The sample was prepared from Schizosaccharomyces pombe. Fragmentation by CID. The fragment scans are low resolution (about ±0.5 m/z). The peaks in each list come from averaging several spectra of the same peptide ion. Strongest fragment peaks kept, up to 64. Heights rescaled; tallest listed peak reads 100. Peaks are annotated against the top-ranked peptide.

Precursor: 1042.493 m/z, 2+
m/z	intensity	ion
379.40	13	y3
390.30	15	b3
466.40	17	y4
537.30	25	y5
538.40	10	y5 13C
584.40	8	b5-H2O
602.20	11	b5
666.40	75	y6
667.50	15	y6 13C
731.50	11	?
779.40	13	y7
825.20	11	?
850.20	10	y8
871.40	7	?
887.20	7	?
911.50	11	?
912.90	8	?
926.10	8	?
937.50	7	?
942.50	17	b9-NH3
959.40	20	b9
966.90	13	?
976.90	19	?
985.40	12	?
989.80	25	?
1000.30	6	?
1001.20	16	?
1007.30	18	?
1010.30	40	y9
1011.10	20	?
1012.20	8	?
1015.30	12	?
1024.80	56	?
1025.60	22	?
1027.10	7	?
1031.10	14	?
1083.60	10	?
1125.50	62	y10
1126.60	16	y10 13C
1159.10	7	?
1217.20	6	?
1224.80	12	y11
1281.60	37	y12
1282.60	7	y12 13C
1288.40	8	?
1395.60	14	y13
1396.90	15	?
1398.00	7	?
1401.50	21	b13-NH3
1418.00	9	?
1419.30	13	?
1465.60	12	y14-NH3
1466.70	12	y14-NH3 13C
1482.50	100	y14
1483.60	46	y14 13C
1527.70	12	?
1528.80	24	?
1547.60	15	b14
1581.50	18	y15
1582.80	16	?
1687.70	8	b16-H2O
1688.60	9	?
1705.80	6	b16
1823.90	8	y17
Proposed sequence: IM(ox)ELVSNGVDC(cam)AIEASGFR (confidence 0.99)
Molecular formula: C87H142N24O31S2
Calculated mass: 2082.9714 Da
Backbone bonds with an ion: 15 of 18
Source protein: Zinc-type alcohol dehydrogenase-like protein C1198.01 (SPBC1198.01, Q9P6I8)
Position in protein: 283-301
Species: Schizosaccharomyces pombe